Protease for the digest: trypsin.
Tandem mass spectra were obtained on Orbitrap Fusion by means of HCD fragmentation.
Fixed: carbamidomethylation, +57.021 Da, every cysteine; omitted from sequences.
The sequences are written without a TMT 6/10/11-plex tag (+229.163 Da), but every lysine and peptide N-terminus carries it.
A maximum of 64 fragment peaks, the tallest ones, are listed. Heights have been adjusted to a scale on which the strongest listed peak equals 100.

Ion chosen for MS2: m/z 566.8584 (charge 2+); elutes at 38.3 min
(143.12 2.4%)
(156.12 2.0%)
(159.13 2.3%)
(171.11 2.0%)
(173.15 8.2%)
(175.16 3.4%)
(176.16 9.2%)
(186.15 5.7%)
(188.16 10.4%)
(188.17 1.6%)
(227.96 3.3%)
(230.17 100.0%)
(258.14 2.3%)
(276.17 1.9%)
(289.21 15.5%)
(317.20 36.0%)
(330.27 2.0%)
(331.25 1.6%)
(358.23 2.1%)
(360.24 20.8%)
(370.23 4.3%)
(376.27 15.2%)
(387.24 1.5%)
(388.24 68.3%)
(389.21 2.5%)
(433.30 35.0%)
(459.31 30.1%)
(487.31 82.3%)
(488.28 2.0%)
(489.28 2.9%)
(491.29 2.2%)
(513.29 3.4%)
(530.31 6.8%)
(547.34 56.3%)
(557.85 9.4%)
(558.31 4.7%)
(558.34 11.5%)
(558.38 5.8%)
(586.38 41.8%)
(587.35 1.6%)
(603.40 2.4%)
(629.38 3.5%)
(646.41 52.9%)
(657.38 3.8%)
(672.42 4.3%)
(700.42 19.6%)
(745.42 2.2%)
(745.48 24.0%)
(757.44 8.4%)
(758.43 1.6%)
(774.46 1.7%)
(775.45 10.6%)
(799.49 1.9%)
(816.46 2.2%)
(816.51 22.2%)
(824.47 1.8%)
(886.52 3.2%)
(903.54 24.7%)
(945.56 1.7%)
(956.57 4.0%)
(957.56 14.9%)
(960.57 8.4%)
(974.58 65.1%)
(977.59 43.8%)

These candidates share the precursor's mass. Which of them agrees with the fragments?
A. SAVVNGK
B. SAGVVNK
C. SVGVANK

Option A.

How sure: 99%
Ion assignments:
ion	m/z
internal AV-CO	143.12
internal AV	171.11
intact tag	230.17
a1	289.21
b1	317.20
a2	360.24
b2-H2O	370.23
y1	376.27
b2	388.24
y2	433.30
a3	459.31
b3	487.31
y3-NH3	530.31
y3	547.34
parent-H2O 2+	557.85
parent-NH3 2+	558.34
a4	558.38
b4	586.38
y4-NH3	629.38
y4	646.41
a5	672.42
b5	700.42
y5	745.48
b6	757.44
y6-NH3	799.49
y6	816.51